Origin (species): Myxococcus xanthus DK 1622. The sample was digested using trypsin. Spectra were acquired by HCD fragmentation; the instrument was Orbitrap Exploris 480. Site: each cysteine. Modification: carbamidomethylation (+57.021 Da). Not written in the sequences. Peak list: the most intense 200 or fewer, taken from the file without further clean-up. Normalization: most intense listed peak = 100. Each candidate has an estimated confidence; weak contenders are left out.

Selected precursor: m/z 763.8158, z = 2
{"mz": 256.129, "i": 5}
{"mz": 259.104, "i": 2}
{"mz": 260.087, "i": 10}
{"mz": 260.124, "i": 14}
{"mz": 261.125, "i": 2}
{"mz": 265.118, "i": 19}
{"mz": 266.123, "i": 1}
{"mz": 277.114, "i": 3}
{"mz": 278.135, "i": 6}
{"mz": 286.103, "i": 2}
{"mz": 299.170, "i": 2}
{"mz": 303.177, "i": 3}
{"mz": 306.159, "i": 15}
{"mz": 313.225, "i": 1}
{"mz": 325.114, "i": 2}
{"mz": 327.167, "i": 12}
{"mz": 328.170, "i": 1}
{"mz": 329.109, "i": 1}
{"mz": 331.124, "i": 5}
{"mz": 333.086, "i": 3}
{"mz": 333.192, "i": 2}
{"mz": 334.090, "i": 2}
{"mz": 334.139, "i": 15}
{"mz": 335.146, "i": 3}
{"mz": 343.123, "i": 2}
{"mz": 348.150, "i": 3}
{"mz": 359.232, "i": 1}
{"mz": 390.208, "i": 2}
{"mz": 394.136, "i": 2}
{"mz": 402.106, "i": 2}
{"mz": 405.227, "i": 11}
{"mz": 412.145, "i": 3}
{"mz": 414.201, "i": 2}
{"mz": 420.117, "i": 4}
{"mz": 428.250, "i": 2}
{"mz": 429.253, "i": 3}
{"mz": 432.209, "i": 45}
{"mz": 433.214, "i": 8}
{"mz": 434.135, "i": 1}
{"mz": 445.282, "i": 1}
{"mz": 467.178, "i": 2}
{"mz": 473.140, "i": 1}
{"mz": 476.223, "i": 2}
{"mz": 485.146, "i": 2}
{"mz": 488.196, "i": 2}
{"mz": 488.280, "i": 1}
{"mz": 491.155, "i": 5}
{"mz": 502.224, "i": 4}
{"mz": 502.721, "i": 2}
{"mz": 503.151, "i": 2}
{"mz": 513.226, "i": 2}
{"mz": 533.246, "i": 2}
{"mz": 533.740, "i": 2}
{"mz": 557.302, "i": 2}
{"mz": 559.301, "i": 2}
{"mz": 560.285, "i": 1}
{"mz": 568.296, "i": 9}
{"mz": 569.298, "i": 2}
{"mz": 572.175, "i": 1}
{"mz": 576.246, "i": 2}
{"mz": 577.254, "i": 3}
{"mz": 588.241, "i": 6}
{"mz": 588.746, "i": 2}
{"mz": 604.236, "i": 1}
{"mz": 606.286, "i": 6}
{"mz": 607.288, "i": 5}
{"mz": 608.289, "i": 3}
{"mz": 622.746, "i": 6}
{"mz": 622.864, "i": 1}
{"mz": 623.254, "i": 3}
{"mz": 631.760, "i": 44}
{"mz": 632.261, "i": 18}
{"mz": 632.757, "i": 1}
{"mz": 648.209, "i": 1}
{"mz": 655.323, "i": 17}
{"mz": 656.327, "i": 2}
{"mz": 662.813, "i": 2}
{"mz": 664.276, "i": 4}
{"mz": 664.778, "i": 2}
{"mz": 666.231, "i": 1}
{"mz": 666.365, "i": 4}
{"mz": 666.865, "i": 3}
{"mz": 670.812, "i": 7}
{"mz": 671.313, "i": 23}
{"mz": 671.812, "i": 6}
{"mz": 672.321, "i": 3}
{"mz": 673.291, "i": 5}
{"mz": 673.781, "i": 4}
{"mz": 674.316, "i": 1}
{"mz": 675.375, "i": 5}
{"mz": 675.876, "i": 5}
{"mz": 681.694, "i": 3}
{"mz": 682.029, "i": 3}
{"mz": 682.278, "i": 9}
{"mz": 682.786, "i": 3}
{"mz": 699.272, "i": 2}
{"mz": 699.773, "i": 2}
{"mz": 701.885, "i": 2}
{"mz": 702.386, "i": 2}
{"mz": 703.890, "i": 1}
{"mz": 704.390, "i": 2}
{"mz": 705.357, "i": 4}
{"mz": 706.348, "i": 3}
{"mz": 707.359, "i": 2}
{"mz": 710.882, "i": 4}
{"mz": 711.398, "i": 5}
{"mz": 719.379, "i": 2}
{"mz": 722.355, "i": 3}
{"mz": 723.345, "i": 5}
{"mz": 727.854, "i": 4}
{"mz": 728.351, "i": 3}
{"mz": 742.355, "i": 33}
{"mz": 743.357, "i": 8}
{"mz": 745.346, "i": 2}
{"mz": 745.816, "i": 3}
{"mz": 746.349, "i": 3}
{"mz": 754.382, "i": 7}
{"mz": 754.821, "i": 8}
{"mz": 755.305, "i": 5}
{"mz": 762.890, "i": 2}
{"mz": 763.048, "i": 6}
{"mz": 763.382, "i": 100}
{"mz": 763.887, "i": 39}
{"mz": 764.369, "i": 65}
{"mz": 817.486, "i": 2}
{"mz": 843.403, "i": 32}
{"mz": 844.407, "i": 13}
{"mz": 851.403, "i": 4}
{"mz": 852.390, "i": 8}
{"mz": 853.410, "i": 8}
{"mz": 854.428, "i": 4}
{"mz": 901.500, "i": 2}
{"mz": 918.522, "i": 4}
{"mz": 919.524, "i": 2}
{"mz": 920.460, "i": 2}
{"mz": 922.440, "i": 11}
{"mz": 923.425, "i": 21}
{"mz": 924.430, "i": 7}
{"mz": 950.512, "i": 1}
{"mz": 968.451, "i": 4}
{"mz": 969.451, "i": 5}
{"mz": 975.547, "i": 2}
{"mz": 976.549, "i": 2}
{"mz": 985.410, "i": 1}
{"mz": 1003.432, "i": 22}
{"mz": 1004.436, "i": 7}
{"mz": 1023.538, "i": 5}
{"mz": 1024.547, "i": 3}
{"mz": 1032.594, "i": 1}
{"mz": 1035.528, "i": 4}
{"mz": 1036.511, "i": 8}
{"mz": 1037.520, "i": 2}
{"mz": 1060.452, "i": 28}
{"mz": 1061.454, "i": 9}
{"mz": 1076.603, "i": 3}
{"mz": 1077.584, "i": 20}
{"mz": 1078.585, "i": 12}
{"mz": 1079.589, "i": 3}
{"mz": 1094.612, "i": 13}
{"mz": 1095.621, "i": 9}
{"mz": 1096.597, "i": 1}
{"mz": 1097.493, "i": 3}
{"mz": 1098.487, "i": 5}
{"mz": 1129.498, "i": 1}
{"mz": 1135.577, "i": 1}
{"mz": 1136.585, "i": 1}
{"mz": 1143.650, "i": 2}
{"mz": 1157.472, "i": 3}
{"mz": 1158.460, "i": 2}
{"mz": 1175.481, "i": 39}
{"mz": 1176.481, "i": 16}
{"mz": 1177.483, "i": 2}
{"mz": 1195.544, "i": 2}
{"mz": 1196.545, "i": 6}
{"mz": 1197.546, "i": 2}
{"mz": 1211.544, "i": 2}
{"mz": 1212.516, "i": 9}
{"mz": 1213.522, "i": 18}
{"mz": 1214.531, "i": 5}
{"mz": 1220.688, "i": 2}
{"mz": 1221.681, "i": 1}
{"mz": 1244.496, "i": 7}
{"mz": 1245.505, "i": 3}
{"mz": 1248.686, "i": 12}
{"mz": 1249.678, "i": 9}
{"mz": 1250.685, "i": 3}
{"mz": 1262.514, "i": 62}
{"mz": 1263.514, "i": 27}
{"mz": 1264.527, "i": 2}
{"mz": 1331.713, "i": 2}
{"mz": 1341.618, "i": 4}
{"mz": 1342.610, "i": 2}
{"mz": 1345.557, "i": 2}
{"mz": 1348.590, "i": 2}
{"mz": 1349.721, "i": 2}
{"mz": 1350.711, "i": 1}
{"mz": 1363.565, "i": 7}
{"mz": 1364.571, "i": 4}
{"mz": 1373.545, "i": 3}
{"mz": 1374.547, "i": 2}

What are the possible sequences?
{"YTSN[+0.9840]GCTSSYVMR": 0.99}

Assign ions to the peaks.
260.087,internal SN[+0.9840]G
265.118,b(2)
266.123,b(2) isotope
306.159,y(2)
333.086,internal N[+0.9840]GC
334.139,b(3)-H2O
405.227,y(3)
420.117,internal SN[+0.9840]GC
434.135,internal N[+0.9840]GCT
467.178,b(4)
502.224,y(8)++
568.296,y(4)
569.298,y(4) isotope
588.241,y(10)++
588.746,y(10)++ isotope
631.760,y(11)++
632.261,y(11)++ isotope
632.757,y(11)++ 2nd isotope
655.323,y(5)
656.327,y(5) isotope
682.278,y(12)++
682.786,y(12)++ isotope
742.355,y(6)
743.357,y(6) isotope
755.305,parent-NH3++
843.403,y(7)
844.407,y(7) isotope
1003.432,y(8)
1004.436,y(8) isotope
1060.452,y(9)
1061.454,y(9) isotope
1157.472,y(10)-H2O
1158.460,y(10)-NH3
1175.481,y(10)
1176.481,y(10) isotope
1177.483,y(10) 2nd isotope
1244.496,y(11)-H2O
1245.505,y(11)-H2O isotope
1262.514,y(11)
1263.514,y(11) isotope
1264.527,y(11) 2nd isotope
1345.557,y(12)-H2O
1363.565,y(12)
1364.571,y(12) isotope

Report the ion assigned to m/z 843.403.
m/z 843.403 corresponds to y(7), i.e. the last 7 residues (TSSYVMR), charge 1+.

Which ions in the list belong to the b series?
b2 and b4.

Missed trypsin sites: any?
No site was missed.